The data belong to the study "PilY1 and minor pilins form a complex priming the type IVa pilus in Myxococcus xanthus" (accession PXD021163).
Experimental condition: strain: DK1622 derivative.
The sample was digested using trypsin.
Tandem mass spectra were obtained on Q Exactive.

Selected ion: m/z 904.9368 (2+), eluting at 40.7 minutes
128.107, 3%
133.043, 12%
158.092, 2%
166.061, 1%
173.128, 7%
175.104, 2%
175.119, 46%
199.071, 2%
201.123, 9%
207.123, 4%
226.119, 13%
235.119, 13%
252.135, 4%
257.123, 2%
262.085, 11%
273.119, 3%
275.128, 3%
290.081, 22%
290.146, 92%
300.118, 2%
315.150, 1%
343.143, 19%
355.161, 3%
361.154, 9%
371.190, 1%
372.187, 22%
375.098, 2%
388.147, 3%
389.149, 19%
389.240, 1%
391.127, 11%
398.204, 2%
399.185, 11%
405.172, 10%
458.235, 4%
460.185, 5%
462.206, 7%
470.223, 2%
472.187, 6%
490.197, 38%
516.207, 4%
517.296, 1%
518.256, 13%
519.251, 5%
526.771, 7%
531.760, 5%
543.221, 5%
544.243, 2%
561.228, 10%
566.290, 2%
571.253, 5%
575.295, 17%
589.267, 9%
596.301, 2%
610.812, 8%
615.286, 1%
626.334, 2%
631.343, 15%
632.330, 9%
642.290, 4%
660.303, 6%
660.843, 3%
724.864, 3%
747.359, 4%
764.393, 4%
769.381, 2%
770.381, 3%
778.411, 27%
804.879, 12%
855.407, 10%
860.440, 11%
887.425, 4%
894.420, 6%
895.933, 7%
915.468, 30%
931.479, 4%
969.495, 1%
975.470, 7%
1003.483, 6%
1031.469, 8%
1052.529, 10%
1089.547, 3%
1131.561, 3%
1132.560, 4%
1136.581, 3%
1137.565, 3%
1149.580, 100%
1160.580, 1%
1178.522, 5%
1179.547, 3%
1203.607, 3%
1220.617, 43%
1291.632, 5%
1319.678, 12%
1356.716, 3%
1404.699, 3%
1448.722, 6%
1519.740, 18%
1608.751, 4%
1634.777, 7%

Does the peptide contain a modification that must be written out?
Yes, the peptide is modified: carbamidomethylation on C3.

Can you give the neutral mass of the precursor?
1807.859 Da, found by subtracting 1.00728 from the m/z and multiplying the difference by 2.

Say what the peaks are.
y1 = 175.119 | y2 = 290.146 | y3 = 405.172 | y4 = 518.256 | y5 = 631.343 | y6 = 778.411 | y7 = 915.468 | y7^2 = 458.235 | y8 = 1052.529 | y8^2 = 526.771 | y9 = 1149.580 | y9^2 = 575.295 | y10 = 1220.617 | y10^2 = 610.812 | y11 = 1319.678 | y12 = 1448.722 | y12^2 = 724.864 | y13 = 1608.751 | y13^2 = 804.879 | y14^2 = 855.407 | b2 = 201.123 | b3 = 361.154 | b4 = 490.197 | b5 = 589.267 | b6 = 660.303 | b8 = 894.420 | b9 = 1031.469 | b11 = 1291.632 | b12 = 1404.699 | b13 = 1519.740 | b14 = 1634.777 | y1-NH3 = 158.092 | y2-NH3 = 273.119 | y3-NH3 = 388.147 | y9-H2O = 1131.561 | y9-NH3 = 1132.560 | y9-H2O^2 = 566.290 | y10-NH3 = 1203.607 | b3-H2O = 343.143 | b4-H2O = 472.187 | b5-H2O = 571.253 | b6-H2O = 642.290 | a2 = 173.128 | a9 = 1003.483 | precursor-H2O^2 = 895.933 | int. PH-CO = 207.123 | int. PH = 235.119 | int. TC(+57.02) = 262.085 | int. C(+57.02)E = 290.081 | int. C(+57.02)EV = 389.149 | int. TC(+57.02)E = 391.127 | int. C(+57.02)EVA = 460.185 | int. PHHFI = 632.330 | imm C(cam) = 133.043

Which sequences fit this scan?
VTC(+57.02)EVAPHHFILDDR
Estimated confidence: 0.90
Other possibilities: none found

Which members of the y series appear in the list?
y1, y2, y3, y4, y5, y6, y7, y8, y9, y10, y11, y12, y13 and y14.

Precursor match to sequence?
The m/z should be 904.9411 in theory, so the error is -4.7 ppm.

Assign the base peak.
The annotation at m/z 1149.580 is y9, which stands for the last 9 residues (PHHFILDDR), charge 1+.

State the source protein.
Dihydroorotase (pyrC, Q1D6L8), residues 256 to 270.